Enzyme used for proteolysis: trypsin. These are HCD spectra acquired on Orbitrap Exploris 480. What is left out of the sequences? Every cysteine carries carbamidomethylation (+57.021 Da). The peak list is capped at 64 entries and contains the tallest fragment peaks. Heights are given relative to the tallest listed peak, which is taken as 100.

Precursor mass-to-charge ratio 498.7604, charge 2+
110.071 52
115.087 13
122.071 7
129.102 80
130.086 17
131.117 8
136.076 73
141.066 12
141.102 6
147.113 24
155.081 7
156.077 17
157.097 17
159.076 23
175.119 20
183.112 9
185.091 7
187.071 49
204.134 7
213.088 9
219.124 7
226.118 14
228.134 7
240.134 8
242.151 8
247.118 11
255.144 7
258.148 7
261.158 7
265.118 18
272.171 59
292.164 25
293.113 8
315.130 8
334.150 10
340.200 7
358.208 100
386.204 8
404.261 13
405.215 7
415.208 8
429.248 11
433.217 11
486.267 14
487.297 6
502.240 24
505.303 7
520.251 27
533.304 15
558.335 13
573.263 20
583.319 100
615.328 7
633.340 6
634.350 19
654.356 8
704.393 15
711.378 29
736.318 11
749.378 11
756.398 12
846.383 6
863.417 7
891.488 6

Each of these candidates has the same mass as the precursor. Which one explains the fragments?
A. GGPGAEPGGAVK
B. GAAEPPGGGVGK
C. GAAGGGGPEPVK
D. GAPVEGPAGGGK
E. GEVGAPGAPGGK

E: GEVGAPGAPGGK. b and y ions matched to peaks: 1 for A, 2 for B, 1 for C, 6 for D and 11 for E.

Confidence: 99%
Ion assignments: 358.208 [y4], 583.319 [y7], 129.102 [y1-H2O], 187.071 [b2], 711.378 [y9], 292.164 [y7(2+)], 147.113 [y1], 159.076 [a2], 130.086 [y1-NH3], 486.267 [y6], 226.118 [internal GAP], 429.248 [y5], 654.356 [y8], 204.134 [y2], 258.148 [a3], 261.158 [y3], 340.200 [y4-H2O], 228.134 [internal VGA]